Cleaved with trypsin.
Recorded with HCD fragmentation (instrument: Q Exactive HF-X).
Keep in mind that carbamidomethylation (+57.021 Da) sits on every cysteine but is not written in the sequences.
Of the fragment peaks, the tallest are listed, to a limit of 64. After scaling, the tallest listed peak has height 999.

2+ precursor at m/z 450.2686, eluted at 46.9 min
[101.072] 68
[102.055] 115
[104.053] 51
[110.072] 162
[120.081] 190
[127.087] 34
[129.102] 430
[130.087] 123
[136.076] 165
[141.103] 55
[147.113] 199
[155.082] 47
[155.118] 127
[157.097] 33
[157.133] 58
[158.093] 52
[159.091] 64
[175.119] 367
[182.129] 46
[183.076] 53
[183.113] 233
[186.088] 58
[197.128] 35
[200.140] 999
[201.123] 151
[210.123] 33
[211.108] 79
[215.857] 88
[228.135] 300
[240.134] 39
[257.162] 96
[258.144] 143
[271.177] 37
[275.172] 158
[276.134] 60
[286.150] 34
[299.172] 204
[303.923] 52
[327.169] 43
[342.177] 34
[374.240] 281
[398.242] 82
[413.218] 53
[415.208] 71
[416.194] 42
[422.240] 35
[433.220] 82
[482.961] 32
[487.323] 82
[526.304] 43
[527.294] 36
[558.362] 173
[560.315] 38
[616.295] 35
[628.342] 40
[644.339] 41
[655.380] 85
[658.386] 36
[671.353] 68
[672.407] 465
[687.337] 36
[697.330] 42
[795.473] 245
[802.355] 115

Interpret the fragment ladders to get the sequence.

The precursor ion at m/z 450.2686 carries charge 2+, so its neutral mass is 898.523 Da.

Stepping through the y ions from the C-terminus, beginning from water plus a proton (19.018):
y1 147.113: +128.095 = K
y2 275.172: +128.059 = Q
y3 374.240: +99.068 = V
y4 487.323: +113.083 = L/I
y5 558.362: +71.039 = A
y6 672.407: +114.045 = N
From the last y ion to the whole peptide (MH+): 227.12 = a gap consistent with A + R, or L/I + N, or Q + V

b ions: N-terminus first, starting mass one proton (1.007):
b2 228.135: +227.128 = a gap consistent with A + R, or L/I + N, or Q + V
b3 342.177: +114.042 = N
b4 413.218: +71.041 = A
b5 526.304: +113.086 = L/I
The last b ion falls 355.22 short of MH+ minus water, which corresponds to a gap, not read here

What the steps support is {227.128}NALVQK; they leave the rest open. L = Leu or Ile.

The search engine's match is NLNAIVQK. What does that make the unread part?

NL accounts for the 227.128 gap (calc. 227.127).
Whole peptide: calculated 898.524 Da, measured 898.523.

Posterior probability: 99%
Interpreted peaks: imm(Q) at 101.072 | y1-H2O+ at 129.102 | y1-NH3+ at 130.087 | y1+ at 147.113 | int(NA-CO) at 158.093 | int(NA) at 186.088 | a2+ at 200.140 | b2-H2O+ at 210.123 | b2-NH3+ at 211.108 | b2+ at 228.135 | y2-H2O+ at 257.162 | y2-NH3+ at 258.144 | y2+ at 275.172 | int(LNA) at 299.172 | b3+ at 342.177 | y3+ at 374.240 | int(NAIV) at 398.242 | b4+ at 413.218 | y4+ at 487.323 | b5+ at 526.304 | y5+ at 558.362 | y6-NH3+ at 655.380 | y6+ at 672.407